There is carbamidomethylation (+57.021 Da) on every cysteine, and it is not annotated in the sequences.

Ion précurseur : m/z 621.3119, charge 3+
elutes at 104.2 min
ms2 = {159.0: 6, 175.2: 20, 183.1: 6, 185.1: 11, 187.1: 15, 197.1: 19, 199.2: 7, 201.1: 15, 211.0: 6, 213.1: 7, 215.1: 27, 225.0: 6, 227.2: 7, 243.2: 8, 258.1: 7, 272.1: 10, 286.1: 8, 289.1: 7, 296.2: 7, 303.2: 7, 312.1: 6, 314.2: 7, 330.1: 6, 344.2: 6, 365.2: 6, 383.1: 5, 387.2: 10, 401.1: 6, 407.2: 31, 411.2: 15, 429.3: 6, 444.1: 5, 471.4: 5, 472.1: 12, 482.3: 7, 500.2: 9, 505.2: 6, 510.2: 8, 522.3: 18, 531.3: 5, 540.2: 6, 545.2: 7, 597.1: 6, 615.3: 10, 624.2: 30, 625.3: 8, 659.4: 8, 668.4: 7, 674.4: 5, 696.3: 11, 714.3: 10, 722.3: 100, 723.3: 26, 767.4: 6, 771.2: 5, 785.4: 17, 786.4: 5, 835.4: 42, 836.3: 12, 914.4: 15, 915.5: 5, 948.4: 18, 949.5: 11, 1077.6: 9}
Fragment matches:
m/z 175.2: y(1)
m/z 407.2: y(3)
m/z 522.3: y(4)
m/z 312.1: y(5)^2
m/z 722.3: y(6)
m/z 835.4: y(7)
m/z 948.4: y(8)
m/z 1077.6: y(9)
m/z 243.2: b(2)
m/z 314.2: b(3)
m/z 429.3: b(4)
m/z 714.3: b(7)
m/z 785.4: b(8)
m/z 914.4: b(9)
m/z 289.1: y(2)-NH3
m/z 225.0: b(2)-H2O
m/z 296.2: b(3)-H2O
m/z 411.2: b(4)-H2O
m/z 510.2: b(5)-H2O
m/z 696.3: b(7)-H2O
m/z 767.4: b(8)-H2O
m/z 215.1: a(2)
m/z 286.1: a(3)
m/z 401.1: a(4)
m/z 723.3: y(6) iso1
m/z 786.4: b(8) iso1
m/z 836.3: y(7) iso1
m/z 915.5: b(9) iso1
m/z 949.5: y(8) iso1
Top hit: ELADVDAAELIVTDTMR
Certainty: 99%
Chemical formula: C78H132N20O30S
Monoisotopic mass: 1860.9139 Da
Bond coverage: 12 of 16
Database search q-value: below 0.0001
Source protein: Cytokinin riboside 5'-monophosphate phosphoribohydrolase (MSMEG_5087, A0R2E9)
Location: 87-103
Species: Mycolicibacterium smegmatis
Neutral mass: 1860.914 Da
Order not fixed by the main ion series: E1-L2, V5-A7, T15-M16

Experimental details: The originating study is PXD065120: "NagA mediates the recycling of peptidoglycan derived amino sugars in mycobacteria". Sample from Mycolicibacterium smegmatis. Experimental condition: material: whole cells; medium: Middlebrook 7H9; time: mid-exponential phase (OD600 0.8); genotype: nagA deletion mutant. Protease used: trypsin. Acquisition was done on Orbitrap Fusion. Fragment tolerance: 0.5 m/z.